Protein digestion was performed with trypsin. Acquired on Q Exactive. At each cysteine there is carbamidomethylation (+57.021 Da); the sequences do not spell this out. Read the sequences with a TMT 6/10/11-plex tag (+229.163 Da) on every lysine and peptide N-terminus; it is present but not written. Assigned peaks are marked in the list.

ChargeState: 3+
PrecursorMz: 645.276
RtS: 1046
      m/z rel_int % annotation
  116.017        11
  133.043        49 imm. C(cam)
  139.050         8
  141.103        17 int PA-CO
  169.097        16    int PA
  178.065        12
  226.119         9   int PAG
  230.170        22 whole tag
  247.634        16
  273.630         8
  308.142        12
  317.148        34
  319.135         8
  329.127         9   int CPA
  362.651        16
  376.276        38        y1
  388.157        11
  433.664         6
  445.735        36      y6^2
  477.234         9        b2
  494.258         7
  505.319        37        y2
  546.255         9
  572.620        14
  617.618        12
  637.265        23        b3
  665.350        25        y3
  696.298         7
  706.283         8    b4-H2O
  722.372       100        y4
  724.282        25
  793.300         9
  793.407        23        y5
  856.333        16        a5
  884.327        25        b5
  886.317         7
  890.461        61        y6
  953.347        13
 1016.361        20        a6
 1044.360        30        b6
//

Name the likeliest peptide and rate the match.
SCCSCCPAGCEK (very high)

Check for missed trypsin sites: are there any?
No, none.

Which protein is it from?
Metallothionein-3 (Mt3, P28184), residues 33 to 44.

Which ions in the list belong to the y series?
y1, y2, y3, y4, y5 and y6.

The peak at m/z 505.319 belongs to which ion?
Assignment for m/z 505.319: y2, i.e. the last 2 residues (EK), charge 1+.